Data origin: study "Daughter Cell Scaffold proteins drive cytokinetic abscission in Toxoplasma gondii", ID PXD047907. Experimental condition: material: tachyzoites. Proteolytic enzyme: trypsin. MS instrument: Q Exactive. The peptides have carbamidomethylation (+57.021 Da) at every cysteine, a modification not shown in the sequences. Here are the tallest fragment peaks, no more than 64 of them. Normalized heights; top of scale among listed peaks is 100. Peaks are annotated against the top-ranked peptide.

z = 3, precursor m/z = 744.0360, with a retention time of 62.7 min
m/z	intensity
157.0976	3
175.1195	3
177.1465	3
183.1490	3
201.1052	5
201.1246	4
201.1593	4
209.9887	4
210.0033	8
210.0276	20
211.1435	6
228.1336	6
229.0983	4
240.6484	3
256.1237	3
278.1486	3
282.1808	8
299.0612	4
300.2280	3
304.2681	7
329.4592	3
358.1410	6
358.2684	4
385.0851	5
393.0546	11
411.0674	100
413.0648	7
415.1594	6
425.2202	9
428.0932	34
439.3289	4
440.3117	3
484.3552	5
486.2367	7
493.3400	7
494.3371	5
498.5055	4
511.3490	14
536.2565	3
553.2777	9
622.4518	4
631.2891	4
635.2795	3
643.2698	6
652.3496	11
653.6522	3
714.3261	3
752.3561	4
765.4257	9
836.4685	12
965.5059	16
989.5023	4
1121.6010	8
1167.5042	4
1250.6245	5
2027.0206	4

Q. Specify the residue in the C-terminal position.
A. Lysine, written K.

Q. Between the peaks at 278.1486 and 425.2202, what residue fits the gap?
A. The match is phenylalanine (F): gap 147.0716, residue mass 147.0684.

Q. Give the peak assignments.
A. 278.1486 (y2), 425.2202 (y3), 553.2777 (y4), 652.3496 (y5), 765.4257 (y6), 836.4685 (y7), 965.5059 (y8), 1121.6010 (y10), 1250.6245 (y11), 752.3561 (b7), 536.2565 (y4-17), 282.1808 (b3-18), 358.1410 (int PME), 415.1594 (int PMEG), 643.2698 (int PMEGVE)

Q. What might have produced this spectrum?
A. VSLYTGMPMEGVEALVQFMK
Certainty: 99%

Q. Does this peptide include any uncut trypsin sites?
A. Count: 0.

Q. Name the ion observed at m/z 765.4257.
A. Assignment for m/z 765.4257: y6, i.e. the last 6 residues (LVQFMK), charge 1+.